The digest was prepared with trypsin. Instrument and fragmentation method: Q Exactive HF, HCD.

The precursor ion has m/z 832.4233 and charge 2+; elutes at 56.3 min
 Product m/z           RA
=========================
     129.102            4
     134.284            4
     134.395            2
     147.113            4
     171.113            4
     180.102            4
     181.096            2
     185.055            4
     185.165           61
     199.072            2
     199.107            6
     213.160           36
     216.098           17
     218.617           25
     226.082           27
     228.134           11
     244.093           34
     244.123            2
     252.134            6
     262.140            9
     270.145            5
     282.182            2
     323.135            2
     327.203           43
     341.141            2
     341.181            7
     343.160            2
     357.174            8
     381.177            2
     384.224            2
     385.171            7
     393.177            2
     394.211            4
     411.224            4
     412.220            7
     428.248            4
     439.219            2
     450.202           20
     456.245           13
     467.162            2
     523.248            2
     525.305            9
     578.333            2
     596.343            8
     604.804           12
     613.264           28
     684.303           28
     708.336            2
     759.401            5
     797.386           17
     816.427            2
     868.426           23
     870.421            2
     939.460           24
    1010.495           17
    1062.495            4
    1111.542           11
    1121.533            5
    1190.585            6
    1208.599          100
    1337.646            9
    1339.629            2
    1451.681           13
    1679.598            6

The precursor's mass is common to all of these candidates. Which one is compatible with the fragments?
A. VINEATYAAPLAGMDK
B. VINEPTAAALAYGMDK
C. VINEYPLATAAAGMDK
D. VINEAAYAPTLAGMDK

(B)
Tally of matched b and y ions: 11 for A, 18 for B, 11 for C and 11 for D.

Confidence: almost certain
Peak identities:
ion	m/z
y12	1208.599
a2	185.165
b3	327.203
b2	213.160
NE internal	244.093
y6	684.303
y5	613.264
NE-H2O internal	226.082
y9	939.460
y8	868.426
y4	450.202
NE-CO internal	216.098
y10	1010.495
y7	797.386
y14	1451.681
b4	456.245
y12^2	604.804
y11	1111.542
IN internal	228.134
PTAAAL internal	525.305
y13	1337.646
y2	262.140
INE internal	357.174
PTAAA internal	412.220
PTAA internal	341.181
PTA-H2O internal	252.134
PT internal	199.107
y12-H2O	1190.585
PTA internal	270.145
PT-CO internal	171.113
a4	428.248
y1	147.113
y1-H2O	129.102
b4-NH3	439.219
YGMD internal	467.162
y3	393.177
PT-H2O internal	181.096